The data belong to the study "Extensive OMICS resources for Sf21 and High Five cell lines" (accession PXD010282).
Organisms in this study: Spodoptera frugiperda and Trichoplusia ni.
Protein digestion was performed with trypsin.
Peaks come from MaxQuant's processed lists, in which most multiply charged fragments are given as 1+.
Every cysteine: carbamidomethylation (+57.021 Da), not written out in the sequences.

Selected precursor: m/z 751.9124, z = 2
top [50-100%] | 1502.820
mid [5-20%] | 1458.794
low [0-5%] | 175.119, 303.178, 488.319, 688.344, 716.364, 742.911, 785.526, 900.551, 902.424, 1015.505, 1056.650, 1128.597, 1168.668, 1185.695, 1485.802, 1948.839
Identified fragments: 175.119 y1 | 488.319 y4 | 785.526 y7 | 900.551 y8 | 1056.650 y9 | 1185.695 y10 | 902.424 b8 | 1015.505 b9 | 1128.597 b10 | 1168.668 y10-NH3 | 742.911 precursor-H2O^2+ | 1502.820 precursor
What it could be:
- TSEERDALILLSR: 99%
Modifications: none
Precursor mass error: +0.2 ppm
Explained intensity: 87%
Cleavages seen: 8 of 12
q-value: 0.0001
Residues whose order the peaks leave open: T1-E3, A7-L8, L11-S12